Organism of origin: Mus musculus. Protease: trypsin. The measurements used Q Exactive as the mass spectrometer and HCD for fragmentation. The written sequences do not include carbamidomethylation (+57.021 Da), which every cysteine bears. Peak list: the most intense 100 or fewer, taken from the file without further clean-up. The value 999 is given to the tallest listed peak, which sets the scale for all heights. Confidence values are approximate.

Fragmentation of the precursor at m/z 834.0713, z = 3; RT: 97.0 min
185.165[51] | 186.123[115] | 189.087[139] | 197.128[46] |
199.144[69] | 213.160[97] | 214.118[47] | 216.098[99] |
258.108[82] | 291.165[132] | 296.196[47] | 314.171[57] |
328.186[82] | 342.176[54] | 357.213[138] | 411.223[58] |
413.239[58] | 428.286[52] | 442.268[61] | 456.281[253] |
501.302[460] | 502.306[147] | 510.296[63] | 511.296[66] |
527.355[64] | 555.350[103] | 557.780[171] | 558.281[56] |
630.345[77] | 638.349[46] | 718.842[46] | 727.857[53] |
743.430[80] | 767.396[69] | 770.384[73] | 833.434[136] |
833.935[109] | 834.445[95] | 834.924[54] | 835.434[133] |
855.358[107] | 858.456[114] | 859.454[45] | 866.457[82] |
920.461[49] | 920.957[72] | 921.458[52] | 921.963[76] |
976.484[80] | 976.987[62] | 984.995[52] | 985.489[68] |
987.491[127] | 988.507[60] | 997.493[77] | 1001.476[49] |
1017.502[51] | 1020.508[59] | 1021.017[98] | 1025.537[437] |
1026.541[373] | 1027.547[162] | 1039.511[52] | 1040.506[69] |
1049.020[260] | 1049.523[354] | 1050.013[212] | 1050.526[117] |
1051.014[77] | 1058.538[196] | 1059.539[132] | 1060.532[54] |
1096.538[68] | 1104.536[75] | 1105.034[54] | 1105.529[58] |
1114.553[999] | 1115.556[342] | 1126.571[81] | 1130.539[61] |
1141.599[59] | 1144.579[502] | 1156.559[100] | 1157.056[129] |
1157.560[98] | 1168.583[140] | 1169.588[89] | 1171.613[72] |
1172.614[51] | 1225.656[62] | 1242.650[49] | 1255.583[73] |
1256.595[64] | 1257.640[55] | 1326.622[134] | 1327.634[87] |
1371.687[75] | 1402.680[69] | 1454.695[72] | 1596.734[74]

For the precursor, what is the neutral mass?
2499.192 Da = 3 × (m/z − 1.00728).

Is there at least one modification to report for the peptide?
Negative.

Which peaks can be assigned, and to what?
{"291.17": "y3", "501.30": "y5", "630.35": "y6", "743.43": "y7", "858.46": "y8", "987.49": "y9", "1058.54": "y10", "1171.61": "y11", "1242.65": "y12", "1402.68": "y13", "770.38": "y14^2+", "920.96": "y17^2+", "985.00": "y18^2+", "1020.51": "y19^2+", "1049.02": "y20^2+", "1156.56": "y22^2+", "189.09": "b2", "186.12": "y2-H2O", "976.48": "y18-NH3^2+", "1104.54": "y21-NH3^2+", "258.11": "b3-H2O", "314.17": "int(LAE)", "502.31": "y5 isotope", "859.45": "y8 isotope", "921.46": "y17^2+ isotope", "921.96": "y17^2+ 2nd isotope", "976.99": "y18-NH3^2+ isotope", "985.49": "y18^2+ isotope", "1021.02": "y19^2+ isotope", "1049.52": "y20^2+ isotope", "1059.54": "y10 isotope", "1105.03": "y21-NH3^2+ isotope", "1105.53": "y21-NH3^2+ 2nd isotope", "1157.06": "y22^2+ isotope", "1157.56": "y22^2+ 2nd isotope", "1172.61": "y11 isotope"}

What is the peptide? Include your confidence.
STSQGAQTSLHCALAEDLEPLSGK
Confidence: 99%
Lower-ranked matches: -
Probably mixed in: VVVSGLPPSGSWQDLK (2+), giving b2 199.14, b5 442.27, b6 555.35, y9 1017.50, y10 1114.55, y13 1371.69